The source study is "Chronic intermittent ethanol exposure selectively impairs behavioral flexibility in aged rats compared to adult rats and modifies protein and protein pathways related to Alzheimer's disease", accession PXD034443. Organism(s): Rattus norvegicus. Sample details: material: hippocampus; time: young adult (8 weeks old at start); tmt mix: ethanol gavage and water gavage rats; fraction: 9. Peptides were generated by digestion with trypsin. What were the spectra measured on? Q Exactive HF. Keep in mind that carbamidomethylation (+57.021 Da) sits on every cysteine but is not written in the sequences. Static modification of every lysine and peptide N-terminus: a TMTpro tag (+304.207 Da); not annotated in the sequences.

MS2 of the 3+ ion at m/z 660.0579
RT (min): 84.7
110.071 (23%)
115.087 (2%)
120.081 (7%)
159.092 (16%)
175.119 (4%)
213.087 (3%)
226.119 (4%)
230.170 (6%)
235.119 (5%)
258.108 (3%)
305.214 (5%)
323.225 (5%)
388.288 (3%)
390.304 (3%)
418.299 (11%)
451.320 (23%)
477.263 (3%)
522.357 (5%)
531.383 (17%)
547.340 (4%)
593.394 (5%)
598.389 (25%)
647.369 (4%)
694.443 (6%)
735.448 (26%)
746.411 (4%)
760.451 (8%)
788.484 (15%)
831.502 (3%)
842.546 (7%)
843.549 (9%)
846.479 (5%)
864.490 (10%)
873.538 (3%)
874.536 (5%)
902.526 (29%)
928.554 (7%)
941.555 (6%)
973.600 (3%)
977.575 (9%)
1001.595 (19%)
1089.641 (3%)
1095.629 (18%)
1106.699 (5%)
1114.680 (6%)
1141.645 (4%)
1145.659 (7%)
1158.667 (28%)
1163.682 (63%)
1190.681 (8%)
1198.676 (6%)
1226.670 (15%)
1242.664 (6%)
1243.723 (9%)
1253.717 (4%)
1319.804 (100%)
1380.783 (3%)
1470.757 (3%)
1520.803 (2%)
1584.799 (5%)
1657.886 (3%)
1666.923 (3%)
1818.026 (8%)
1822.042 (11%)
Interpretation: LIQENVLEHFK (0.99)
Modified residues: only the fixed ones
Intensity explained: 39%
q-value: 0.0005
Source protein: Metabolism of cobalamin associated A (Mmaa, A0ABK0LT57)
Neutral mass: 1977.152 Da
Peptide ends: one end was not made by the enzyme
Residues whose order the peaks leave open: Q3-E4
Matched peaks:
110.071,immonium H
120.081,immonium F
305.214,tag ion
390.304,a(1)
418.299,b(1)
451.320,y(1)
531.383,b(2)
598.389,y(2)
735.448,y(3)
788.484,b(4)
846.479,y(4)-H2O
864.490,y(4)
874.536,a(5)
902.526,b(5)
973.600,a(6)
977.575,y(5)
1001.595,b(6)
1114.680,b(7)
1190.681,y(7)
1243.723,b(8)
1380.783,b(9)